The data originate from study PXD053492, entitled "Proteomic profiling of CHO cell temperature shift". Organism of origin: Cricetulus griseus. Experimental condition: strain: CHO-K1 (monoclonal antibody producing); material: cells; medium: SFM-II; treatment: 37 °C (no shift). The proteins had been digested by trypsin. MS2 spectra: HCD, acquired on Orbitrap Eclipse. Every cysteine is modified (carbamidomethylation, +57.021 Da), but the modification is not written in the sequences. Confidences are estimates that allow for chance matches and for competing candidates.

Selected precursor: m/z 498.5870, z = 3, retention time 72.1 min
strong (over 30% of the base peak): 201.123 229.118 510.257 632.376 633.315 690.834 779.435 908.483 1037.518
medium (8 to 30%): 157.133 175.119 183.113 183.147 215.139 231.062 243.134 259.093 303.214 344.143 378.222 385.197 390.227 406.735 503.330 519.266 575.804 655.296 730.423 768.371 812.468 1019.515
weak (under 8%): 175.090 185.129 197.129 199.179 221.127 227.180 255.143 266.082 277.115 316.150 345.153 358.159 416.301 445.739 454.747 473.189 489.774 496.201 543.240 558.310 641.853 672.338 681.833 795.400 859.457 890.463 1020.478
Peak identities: 303.21 y2 +RK, 416.30 y3 +I, 503.33 y4 +S, 632.38 y5 +E, 779.44 y6 +F, 390.23 y6++, 908.48 y7 +E, 454.75 y7++, 1037.52 y8 +E, 519.27 y8++, 575.80 y9++ +I, 633.32 y10++ +D, 690.83 y11++ +D, 229.12 b2 +LD, 344.14 b3 +D, 890.46 y7-H2O, 445.74 y7-H2O++, 1019.52 y8-H2O, 510.26 y8-H2O++, 681.83 y11-H2O++, 201.12 a2, 316.15 a3, 215.14 internal-IE-CO, 231.06 internal-DD, 243.13 internal-IE, 259.09 internal-EE, 358.16 internal-DIE, 473.19 internal-DDIE
Potential peptides:
  LDDIEEFESIRK 99%
Modified residues: none
Elemental formula: C65H104N16O24
Share of listed intensity explained: 72%
Bond coverage: 10 of 11
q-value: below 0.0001
Protein match: Anaphase-promoting complex subunit CDC26 (Cdc26, G3HI04)
Protein positions: 57-68
Protein's organism: Cricetulus griseus
Observed mass: 1492.739 Da
Residues the ladder does not order: R11-K12